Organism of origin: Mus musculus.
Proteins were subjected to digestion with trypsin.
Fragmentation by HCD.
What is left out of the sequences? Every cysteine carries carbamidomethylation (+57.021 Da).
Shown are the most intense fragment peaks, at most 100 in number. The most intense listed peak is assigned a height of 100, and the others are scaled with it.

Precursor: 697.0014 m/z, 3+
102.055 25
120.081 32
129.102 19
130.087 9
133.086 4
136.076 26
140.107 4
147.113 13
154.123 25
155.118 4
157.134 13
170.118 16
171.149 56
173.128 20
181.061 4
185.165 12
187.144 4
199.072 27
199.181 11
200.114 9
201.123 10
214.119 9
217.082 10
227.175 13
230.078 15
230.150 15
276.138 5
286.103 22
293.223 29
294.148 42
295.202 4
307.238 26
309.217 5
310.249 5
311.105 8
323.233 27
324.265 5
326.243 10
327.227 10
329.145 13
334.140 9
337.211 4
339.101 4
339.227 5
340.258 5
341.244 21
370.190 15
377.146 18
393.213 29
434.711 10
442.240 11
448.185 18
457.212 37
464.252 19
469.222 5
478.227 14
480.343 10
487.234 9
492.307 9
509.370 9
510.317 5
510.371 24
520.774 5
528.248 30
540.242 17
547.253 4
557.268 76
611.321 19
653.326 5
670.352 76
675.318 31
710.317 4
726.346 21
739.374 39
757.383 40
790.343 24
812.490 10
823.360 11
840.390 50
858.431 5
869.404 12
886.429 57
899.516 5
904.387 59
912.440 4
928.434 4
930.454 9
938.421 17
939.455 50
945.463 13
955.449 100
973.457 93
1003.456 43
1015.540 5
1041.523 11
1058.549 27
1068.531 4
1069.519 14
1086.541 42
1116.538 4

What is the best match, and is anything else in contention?
[+43.0058]-RLEDLSESIVNDFAYM[+15.9949]K (prob. 0.90)

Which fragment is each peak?
147.113: y1
294.148: y2
457.212: y3
528.248: y4
675.318: y5
790.343: y6
904.387: y7
1003.456: y8
1116.538: y9
200.114: b1
442.240: b3
557.268: b4
670.352: b5
757.383: b6
886.429: b7
973.457: b8
487.234: b8^2+
1086.541: b9
129.102: y1-H2O
130.087: y1-NH3
230.150: y2-CH4SO
276.138: y2-H2O
393.213: y3-CH4SO
464.252: y4-CH4SO
611.321: y5-CH4SO
726.346: y6-CH4SO
840.390: y7-CH4SO
939.455: y8-CH4SO
540.242: b4-NH3
653.326: b5-NH3
739.374: b6-H2O
370.190: b6-H2O^2+
869.404: b7-NH3
434.711: b7-H2O^2+
955.449: b8-H2O
478.227: b8-H2O^2+
1068.531: b9-H2O
1069.519: b9-NH3
858.431: a7
945.463: a8
1058.549: a9
173.128: LS-CO internal
199.072: SE-H2O internal
201.123: LS internal
214.119: VN internal
217.082: SE internal
230.078: ND internal
311.105: YM[+15.9949] internal
329.145: VND internal
334.140: DFA internal
377.146: NDF internal
448.185: NDFA internal
102.055: immonium E
120.081: immonium F
136.076: immonium Y

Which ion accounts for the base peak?
Ion b8-H2O is the peak at m/z 955.449: the first 8 residues (RLEDLSES), charge 1+ after loss of water.